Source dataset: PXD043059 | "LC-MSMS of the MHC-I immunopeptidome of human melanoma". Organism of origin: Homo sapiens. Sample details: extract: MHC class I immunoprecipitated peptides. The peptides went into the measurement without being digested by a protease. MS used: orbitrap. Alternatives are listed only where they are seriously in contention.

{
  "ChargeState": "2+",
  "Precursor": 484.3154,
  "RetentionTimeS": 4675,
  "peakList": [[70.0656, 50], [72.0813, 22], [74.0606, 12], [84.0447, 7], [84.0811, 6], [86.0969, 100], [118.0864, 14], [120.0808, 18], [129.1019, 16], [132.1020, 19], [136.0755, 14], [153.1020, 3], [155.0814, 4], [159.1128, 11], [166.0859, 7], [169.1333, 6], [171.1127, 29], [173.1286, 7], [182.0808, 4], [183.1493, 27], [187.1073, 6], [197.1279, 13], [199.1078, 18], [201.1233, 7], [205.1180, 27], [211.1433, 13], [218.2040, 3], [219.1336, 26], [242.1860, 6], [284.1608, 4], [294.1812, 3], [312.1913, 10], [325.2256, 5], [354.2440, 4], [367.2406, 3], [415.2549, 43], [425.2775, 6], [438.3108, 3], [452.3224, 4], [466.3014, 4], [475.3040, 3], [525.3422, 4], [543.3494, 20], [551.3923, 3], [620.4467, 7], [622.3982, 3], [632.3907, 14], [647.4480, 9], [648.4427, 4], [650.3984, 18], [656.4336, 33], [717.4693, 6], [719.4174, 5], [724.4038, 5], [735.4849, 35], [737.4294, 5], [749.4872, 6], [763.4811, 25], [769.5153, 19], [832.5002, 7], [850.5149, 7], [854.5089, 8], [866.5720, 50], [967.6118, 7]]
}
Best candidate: TPILKPVSL
ID confidence: 0.99
Other contenders: nothing close
Modifications: none | Chemical formula: C46H82N10O12 | Calculated monoisotopic mass: 966.6114 Da | Error: +5.0 ppm | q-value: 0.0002 | Residues the ladder does not order: P6-V7
Ions assigned: L/I immonium at 86.0969, P immonium at 70.0656, y8 at 866.5720, y4 at 415.2549, y6 at 656.4336, a2 at 171.1127, PI-CO internal at 183.1493, y2 at 219.1336, V immonium at 72.0813, y5 at 543.3494, y1 at 132.1020, y7 at 769.5153, b2 at 199.1078, PI internal at 211.1433, PV internal at 197.1279, a1 at 74.0606, VS-CO internal at 159.1128, b3 at 312.1913, y2-H2O at 201.1233, precursor at 967.6118, K-NH3 immonium at 84.0811, PV-CO internal at 169.1333, VS internal at 187.1073, LK internal at 242.1860, b4 at 425.2775, b7 at 749.4872, KPV internal at 325.2256, PILK internal at 452.3224, PVS internal at 284.1608, y5-H2O at 525.3422, PILKPV internal at 648.4427, b3-H2O at 294.1812, precursor-H2O 2+ at 475.3040